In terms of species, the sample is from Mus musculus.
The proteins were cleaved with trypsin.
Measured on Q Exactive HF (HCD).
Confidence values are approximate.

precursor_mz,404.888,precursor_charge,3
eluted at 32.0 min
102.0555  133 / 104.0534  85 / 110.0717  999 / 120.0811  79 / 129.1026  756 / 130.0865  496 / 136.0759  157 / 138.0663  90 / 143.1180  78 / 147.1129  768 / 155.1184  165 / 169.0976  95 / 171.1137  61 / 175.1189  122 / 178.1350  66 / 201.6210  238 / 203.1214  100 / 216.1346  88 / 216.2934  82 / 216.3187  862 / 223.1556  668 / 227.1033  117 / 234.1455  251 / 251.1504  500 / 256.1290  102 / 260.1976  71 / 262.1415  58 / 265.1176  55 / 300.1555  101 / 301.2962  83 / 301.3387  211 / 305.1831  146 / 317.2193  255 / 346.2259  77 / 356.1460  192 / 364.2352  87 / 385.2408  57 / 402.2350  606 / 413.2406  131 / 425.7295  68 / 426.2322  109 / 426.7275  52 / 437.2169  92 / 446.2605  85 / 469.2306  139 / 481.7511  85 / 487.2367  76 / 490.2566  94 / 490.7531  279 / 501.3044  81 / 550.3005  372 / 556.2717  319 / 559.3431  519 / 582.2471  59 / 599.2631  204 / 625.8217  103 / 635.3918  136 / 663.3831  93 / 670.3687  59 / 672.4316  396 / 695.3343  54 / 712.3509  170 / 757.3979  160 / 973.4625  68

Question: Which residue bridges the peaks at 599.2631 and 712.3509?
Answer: The residue mass of leucine or isoleucine (L/I) is 113.0841, which matches the gap of 113.0878.

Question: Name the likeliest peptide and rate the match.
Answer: DKPEEIVPASK
Estimated confidence: near certain

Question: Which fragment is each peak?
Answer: 147.1129 (y1) | 234.1455 (y2) | 305.1831 (y3) | 402.2350 (y4) | 201.6210 (y4^2+) | 501.3044 (y5) | 251.1504 (y5^2+) | 599.2631 (b5) | 712.3509 (b6) | 490.2566 (b9^2+) | 129.1026 (y1-H2O) | 130.0865 (y1-NH3) | 227.1033 (b2-NH3) | 582.2471 (b5-NH3) | 695.3343 (b6-NH3) | 481.7511 (b9-NH3^2+) | 216.1346 (a2) | 256.1290 (internal PAS) | 356.1460 (internal PEE) | 469.2306 (internal PEEI) | 102.0555 (imm E)

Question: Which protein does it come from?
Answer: SH3 and multiple ankyrin repeat domains protein 2 (Shank2, Q80Z38), residues 395 to 405.

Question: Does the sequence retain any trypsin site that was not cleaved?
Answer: None were missed.